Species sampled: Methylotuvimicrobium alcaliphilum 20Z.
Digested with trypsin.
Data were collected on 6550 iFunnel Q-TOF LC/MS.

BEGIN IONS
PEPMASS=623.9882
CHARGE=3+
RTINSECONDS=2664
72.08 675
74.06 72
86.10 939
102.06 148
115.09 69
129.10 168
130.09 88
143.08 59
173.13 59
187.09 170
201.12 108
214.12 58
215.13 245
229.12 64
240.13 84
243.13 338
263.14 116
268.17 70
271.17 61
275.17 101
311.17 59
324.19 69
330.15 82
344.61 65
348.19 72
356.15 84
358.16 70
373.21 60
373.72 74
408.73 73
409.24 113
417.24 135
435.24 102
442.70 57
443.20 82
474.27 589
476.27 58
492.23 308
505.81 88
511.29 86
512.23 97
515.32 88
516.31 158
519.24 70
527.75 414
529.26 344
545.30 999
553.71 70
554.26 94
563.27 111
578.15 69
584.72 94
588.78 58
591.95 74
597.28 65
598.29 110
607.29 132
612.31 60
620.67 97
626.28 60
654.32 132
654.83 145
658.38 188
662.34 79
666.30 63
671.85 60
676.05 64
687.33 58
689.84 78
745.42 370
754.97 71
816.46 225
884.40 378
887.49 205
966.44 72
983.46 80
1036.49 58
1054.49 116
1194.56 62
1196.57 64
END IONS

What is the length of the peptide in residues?
It contains 19 residues.

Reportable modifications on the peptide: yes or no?
Modifications to report: none.

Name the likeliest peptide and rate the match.
IENATPEEVAASIAGAAQK, 99%

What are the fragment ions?
y1++: 74.06
y2: 275.17
y4: 417.24
y5: 474.27
y6: 545.30
y7: 658.38
y8: 745.42
y8++: 373.21
y9: 816.46
y9++: 408.73
y10: 887.49
b2: 243.13
b5: 529.26
b8: 884.40
b9: 983.46
b10: 1054.49
y1-H2O: 129.10
y1-NH3: 130.09
y10-H2O++: 435.24
y14-H2O++: 662.34
b5-NH3: 512.23
b9-NH3: 966.44
b10-H2O: 1036.49
b12-H2O: 1194.56
int. AA-CO: 115.09
int. AA: 143.08
int. SI-CO: 173.13
int. SI: 201.12
int. EV: 229.12
int. PEE: 356.15
int. EEV: 358.16
int. PEEVAA: 597.28
Imm-V: 72.08
Imm-L/I: 86.10
Imm-E: 102.06

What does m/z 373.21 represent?
The peak at m/z 373.21 is y8++: the last 8 residues (SIAGAAQK), charge 2+.

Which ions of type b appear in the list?
b2, b5, b8, b9 and b10.

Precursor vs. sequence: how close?
Taking 623.9899 as the calculated m/z, the error equals -2.8 ppm.